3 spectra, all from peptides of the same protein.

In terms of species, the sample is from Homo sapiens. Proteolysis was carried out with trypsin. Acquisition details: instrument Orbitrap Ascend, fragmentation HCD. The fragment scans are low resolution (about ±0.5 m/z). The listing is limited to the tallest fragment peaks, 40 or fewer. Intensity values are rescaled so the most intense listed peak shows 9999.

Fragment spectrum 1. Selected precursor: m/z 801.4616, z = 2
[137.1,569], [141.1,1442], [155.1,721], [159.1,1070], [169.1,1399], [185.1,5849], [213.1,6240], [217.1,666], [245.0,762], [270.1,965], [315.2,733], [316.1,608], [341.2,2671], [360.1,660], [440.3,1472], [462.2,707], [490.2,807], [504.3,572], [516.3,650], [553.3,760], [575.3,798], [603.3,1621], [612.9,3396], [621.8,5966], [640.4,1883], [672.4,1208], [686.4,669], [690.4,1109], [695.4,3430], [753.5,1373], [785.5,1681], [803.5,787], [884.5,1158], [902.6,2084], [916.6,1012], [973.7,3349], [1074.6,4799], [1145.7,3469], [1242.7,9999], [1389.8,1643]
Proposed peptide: VLFPATGYLSIVWK[Label:13C(6)15N(2)] (99%)
Fragment ions:
- y1, 155.1
- y2, 341.2
- y3, 440.3
- y4, 553.3
- y5, 640.4
- y6, 753.5
- y7, 916.6
- y8, 973.7
- y9, 1074.6
- y10, 1145.7
- y11, 1242.7
- y11^2+, 621.8
- y12, 1389.8
- y12^2+, 695.4
- b2, 213.1
- b3, 360.1
- b7, 686.4
- y1-18, 137.1
- y11-18^2+, 612.9
- a2, 185.1
- immonium W, 159.1

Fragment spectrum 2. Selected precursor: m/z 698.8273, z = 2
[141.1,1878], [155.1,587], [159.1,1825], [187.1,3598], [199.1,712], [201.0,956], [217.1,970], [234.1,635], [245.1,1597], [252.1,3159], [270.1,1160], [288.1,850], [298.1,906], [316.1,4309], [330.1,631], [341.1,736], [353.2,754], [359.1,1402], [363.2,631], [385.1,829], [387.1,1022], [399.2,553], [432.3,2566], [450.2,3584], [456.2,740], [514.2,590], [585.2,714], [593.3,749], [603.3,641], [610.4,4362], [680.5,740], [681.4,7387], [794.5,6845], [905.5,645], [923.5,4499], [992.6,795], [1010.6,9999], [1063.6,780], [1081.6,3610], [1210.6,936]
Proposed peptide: ADEASELAC[Carbamidomethyl]PTPK[Label:13C(6)15N(2)] (99%)
Fragment ions:
- y1, 155.1
- y2, 252.1
- y3, 353.2
- y4, 450.2
- y5, 610.4
- y6, 681.4
- y6^2+, 341.1
- y7, 794.5
- y8, 923.5
- y9, 1010.6
- y10, 1081.6
- y11, 1210.6
- b2, 187.1
- b3, 316.1
- b4, 387.1
- b6, 603.3
- y2-18, 234.1
- y4-18, 432.3
- y5-17, 593.3
- y8-18, 905.5
- y9-18, 992.6
- y10-18, 1063.6
- b3-18, 298.1
- b5-18, 456.2
- b6-18, 585.2
- a2, 159.1
- a3, 288.1
- a4, 359.1

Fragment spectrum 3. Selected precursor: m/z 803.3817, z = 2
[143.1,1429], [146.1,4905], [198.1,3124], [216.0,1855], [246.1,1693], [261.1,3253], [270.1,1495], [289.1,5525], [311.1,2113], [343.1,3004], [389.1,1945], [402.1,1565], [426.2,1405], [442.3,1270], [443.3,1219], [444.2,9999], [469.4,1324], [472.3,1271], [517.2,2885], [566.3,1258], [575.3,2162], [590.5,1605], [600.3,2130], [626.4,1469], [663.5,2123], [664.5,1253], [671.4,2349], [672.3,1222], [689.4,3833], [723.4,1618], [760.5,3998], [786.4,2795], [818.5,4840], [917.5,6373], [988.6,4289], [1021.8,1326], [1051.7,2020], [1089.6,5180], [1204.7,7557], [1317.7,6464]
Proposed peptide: [Carbamidomethyl]-AC[Carbamidomethyl]LDTAVENMPSLK (85%)
Fragment ions:
- y4, 444.2
- y5, 575.3
- y6, 689.4
- y7, 818.5
- y8, 917.5
- y9, 988.6
- y10, 1089.6
- y11, 1204.7
- y12, 1317.7
- b2, 289.1
- b3, 402.1
- b4, 517.2
- b5-18, 600.3
- a2, 261.1
- b6-18 or y6-18, 671.4

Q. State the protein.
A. Fatty acid synthase (FASN, P49327).